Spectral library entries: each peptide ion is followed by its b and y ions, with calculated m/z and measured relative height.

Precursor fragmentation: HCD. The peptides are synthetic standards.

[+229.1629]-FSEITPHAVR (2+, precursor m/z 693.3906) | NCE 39
175.119 100 y1
377.239 33 b1
464.271 15 b2
521.282 70 b7^2
556.801 23 b8^2
579.336 35 y5
593.313 63 b3
606.335 23 b9^2
680.384 22 y6
706.397 38 b4
793.468 26 y7
807.445 98 b5
922.510 16 y8
1009.543 53 y9
1041.557 13 b7
1211.662 21 b9

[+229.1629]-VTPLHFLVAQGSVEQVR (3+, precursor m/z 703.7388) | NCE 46
175.119 15 y1
274.187 3 y2
329.239 17 b1
389.245 35 b5^2
402.246 6 y3
430.286 35 b2
462.779 6 b6^2
519.321 2 b7^2
527.339 3 b3
531.289 2 y4
630.357 1 y5
640.423 100 b4
717.389 2 y6
774.410 6 y7
777.482 5 b5
902.469 2 y8
973.506 7 y9
1072.575 4 y10
1185.659 3 y11
1332.727 1 y12

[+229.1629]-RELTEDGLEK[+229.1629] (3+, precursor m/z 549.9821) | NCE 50
193.639 36 b1^2
258.161 18 b2^2
314.703 8 b3^2
376.276 100 y1
386.271 26 b1
429.748 15 b5^2
505.318 76 y2
515.314 18 b2
515.772 14 b7^2
618.402 7 y3
675.424 20 y4
729.446 4 b4
858.488 11 b5
973.515 39 b6
1030.537 15 b7